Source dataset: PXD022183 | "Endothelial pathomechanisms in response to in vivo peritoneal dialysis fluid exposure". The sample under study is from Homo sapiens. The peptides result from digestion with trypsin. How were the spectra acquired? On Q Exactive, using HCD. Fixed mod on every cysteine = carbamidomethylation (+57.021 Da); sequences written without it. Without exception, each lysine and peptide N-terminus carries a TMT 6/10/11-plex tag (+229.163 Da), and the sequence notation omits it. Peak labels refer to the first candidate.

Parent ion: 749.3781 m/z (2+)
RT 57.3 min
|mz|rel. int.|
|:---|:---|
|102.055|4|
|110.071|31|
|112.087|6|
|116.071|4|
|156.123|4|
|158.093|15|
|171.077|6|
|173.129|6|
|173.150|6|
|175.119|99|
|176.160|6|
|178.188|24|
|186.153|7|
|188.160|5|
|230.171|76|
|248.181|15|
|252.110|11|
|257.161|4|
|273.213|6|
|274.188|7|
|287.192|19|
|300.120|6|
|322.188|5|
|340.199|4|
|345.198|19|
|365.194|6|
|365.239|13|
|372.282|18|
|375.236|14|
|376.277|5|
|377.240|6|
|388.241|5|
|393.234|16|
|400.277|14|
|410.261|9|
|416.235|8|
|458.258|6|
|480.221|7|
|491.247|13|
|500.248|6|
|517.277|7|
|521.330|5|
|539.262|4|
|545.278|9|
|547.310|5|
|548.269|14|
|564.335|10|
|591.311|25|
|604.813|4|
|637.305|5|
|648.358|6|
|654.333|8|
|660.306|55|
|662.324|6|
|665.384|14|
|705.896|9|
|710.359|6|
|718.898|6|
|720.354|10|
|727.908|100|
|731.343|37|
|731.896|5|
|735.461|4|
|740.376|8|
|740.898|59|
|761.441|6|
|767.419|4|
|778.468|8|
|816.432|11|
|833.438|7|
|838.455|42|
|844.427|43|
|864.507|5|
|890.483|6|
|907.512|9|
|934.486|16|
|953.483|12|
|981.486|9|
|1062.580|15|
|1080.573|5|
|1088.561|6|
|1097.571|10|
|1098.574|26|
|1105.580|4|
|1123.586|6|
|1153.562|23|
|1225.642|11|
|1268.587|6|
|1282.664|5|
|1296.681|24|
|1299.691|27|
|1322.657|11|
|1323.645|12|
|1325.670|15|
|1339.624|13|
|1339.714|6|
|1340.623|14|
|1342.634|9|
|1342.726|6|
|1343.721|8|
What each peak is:
  175.119 y1
  517.277 y4
  654.333 y5
  767.419 y6
  838.455 y7
  953.483 y8
  1153.562 y10
  345.198 b1
  416.235 b2
  545.278 b3
  660.306 b4
  731.343 b5
  844.427 b6
  981.486 b7
  491.247 b7^2
  548.269 b8^2
  604.813 b9^2
  1323.645 b10
  662.324 b10^2
  158.093 y1-NH3
  500.248 y4-NH3
  637.305 y5-NH3
  539.262 b8-H2O^2
  388.241 a2
  816.432 a6
  740.376 parent-H2O^2
  322.188 int ALH
  365.194 int LHN
  480.221 int HNLD
  102.055 imm. E
  110.071 imm. H
  112.087 imm. R-NH3
  230.171 cleaved tag
Sequence: DAEDALHNLDR
Assignment confidence: 0.99
Formula: C59[13C]4H101N18[15N]O23 | Precursor error: -0.4 ppm | Backbone bonds with an ion: 10 of 10 | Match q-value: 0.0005 | Protein: Serine/arginine-rich splicing factor 10 (SRSF10, O75494) | Protein positions: 63-73 | Neutral mass: 1496.742 Da | Order not fixed by the main ion series: none